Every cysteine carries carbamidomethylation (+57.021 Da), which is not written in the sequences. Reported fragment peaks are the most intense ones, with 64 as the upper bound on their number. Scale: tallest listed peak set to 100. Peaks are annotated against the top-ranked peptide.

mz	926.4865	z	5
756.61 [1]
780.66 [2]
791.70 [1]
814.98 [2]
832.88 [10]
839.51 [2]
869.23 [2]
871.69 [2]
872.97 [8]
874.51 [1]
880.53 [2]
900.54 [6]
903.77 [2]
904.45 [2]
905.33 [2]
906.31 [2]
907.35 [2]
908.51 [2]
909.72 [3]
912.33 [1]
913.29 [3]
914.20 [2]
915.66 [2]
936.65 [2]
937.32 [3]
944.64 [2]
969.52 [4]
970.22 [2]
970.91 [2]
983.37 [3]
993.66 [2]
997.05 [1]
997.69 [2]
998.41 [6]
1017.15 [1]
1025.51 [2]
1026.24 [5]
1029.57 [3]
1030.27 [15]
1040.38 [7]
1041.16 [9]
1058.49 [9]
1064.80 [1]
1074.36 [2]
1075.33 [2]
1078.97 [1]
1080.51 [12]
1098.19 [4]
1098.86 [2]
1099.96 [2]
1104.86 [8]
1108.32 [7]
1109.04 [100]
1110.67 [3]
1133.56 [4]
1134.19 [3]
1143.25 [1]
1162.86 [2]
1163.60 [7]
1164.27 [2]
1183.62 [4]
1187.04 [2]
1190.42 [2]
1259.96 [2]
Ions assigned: no assignments
Suggested sequence: no peptide assigned
Measured neutral mass: 4627.396 Da

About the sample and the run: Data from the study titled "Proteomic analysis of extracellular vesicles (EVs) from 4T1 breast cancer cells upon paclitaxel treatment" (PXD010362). Organism of origin: Mus musculus. Experimental condition: strain: 4T1; material: extracellular vesicles; treatment: paclitaxel; time: 72 h; medium: EV-depleted medium with 5% FBS. The spectra were recorded on LTQ Orbitrap Elite. The fragment scans are low resolution (about ±0.5 m/z).